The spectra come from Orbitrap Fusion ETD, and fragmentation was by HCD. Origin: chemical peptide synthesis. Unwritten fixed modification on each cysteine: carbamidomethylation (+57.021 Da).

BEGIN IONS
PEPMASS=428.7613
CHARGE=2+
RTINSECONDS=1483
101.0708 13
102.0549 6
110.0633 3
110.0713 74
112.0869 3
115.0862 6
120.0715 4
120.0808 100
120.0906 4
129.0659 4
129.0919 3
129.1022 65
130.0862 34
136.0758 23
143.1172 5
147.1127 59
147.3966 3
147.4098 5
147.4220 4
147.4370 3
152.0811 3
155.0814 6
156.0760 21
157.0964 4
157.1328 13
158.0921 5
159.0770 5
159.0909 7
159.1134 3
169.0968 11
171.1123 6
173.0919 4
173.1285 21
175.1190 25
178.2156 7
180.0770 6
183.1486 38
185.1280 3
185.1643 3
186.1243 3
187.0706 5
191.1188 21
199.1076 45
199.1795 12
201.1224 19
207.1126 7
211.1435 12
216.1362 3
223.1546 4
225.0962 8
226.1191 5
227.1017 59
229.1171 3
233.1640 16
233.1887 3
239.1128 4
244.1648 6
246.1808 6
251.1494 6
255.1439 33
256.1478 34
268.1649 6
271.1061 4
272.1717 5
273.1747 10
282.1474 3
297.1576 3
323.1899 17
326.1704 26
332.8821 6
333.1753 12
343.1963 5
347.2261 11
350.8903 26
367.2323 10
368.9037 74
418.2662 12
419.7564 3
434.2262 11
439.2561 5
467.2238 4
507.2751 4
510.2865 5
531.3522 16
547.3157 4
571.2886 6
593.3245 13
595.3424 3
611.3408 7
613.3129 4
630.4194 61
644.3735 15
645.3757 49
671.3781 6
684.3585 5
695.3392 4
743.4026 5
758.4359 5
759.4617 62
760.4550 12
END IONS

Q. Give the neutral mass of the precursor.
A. Evaluating 2 × (m/z − 1.00728) gives 855.508 Da.

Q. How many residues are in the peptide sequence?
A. Residue count: 8.

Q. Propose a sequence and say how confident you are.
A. {"PEVLATVK": 0.99}

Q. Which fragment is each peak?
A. 102.0549 (Imm-E), 129.1022 (y1-18), 130.0862 (y1-17), 147.1127 (y1), 199.1076 (a2), 201.1224 (y4-17(2+)), 227.1017 (b2), 246.1808 (y2), 326.1704 (b3), 347.2261 (y3), 418.2662 (y4), 419.7564 (p-18(2+)), 439.2561 (b4), 510.2865 (b5), 531.3522 (y5), 593.3245 (b6-18), 611.3408 (b6), 630.4194 (y6), 759.4617 (y7), 760.4550 (y7 isotope)

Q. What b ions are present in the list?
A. b2, b3, b4, b5 and b6.

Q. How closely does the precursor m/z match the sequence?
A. The mass error is +1.7 ppm, as the calculated m/z is 428.7606.